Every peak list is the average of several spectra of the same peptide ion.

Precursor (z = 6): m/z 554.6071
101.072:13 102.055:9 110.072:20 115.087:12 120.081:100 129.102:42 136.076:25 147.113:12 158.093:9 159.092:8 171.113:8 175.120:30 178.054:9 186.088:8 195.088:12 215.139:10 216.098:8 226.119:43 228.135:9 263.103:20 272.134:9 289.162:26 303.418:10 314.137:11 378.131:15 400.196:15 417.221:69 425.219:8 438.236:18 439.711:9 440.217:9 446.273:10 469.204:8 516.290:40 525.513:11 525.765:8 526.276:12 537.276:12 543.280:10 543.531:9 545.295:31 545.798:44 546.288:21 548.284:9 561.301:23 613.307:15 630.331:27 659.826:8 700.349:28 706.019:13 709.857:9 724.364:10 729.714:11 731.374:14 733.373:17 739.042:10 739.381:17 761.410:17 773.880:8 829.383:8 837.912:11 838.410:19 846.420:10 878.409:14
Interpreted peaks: 175.120 = y1+ +R; 289.162 = y2+ +N; 417.221 = y3+ +Q; 516.290 = y4+ +V; 630.331 = y5+ +N; 731.374 = y6+ +T; 846.420 = y7+ +D; 195.088 = b2+ +HG; 469.204 = b4+ +HH; 186.088 = b5+++ +S; 878.409 = b8+ +HGK; 439.711 = b8++; 659.826 = b12++; 440.217 = b12+++; 773.880 = b14++ +VE; 837.912 = b15++ +Q; 706.019 = b20+++; 739.042 = b21+++ +V; 158.093 = y1-NH3+; 272.134 = y2-NH3+; 400.196 = y3-NH3+; 613.307 = y5-NH3+; 829.383 = y7-NH3+; 314.137 = b3-H2O+; 700.349 = b13-H2O++; 215.139 = internal-LT; 216.098 = internal-TN; 228.135 = internal-VQ; 263.103 = internal-FD; 378.131 = internal-FDD; 101.072 = immonium Q; 102.055 = immonium E; 110.072 = immonium H; 120.081 = immonium F; 739.381 = b21+++ 13C; 838.410 = b15++ 13C
Suggested sequence: HGHHSHGKPLTEVEQKAANGVFDDTNVQNR, almost certain
Mods: none
Elemental formula: C140H216N48O47
Calculated monoisotopic mass: 3321.5987 Da
Explained intensity: 59%
Backbone bonds with an ion: 16 of 29
Residues the ladder does not order: H1-G2, H6-K8, P9-E12, V13-E14, K16-G20, F22-D23

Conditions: This one is from Escherichia coli. Fragmentation used: HCD.